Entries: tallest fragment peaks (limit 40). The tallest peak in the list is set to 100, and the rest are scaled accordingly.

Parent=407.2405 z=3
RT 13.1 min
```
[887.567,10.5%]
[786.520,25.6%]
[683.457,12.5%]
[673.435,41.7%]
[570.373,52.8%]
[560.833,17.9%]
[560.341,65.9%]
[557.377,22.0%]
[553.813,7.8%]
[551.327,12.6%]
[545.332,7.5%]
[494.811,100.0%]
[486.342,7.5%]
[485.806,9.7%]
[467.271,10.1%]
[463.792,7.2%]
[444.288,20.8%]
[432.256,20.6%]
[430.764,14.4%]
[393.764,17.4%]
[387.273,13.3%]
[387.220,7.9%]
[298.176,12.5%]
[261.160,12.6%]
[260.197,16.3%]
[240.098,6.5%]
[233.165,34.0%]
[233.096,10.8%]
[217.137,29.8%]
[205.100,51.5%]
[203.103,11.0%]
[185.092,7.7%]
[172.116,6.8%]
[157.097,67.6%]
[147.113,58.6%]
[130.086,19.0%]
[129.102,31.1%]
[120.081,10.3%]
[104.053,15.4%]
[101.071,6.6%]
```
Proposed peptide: INDEFVKVKK
Confidence: 60%
Runners-up: n/a
Neutral mass: 1218.700 Da
Annotation: 147.113 y(1); 553.813 y(9)^2; 129.102 y(1)-H2O; 130.086 y(1)-NH3; 430.764 y(7)-NH3^2; 120.081 Imm-F

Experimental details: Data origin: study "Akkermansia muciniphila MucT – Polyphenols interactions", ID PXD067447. Material from Akkermansia muciniphila ATCC BAA-835 was analysed. Experimental condition: strain: MucT (ATCC BAA-835); material: cells; medium: basal medium; treatment: vehicle control; time: 21 h. The proteins underwent trypsin digestion. Fragmentation was carried out by HCD, with Orbitrap Exploris 480 as the instrument.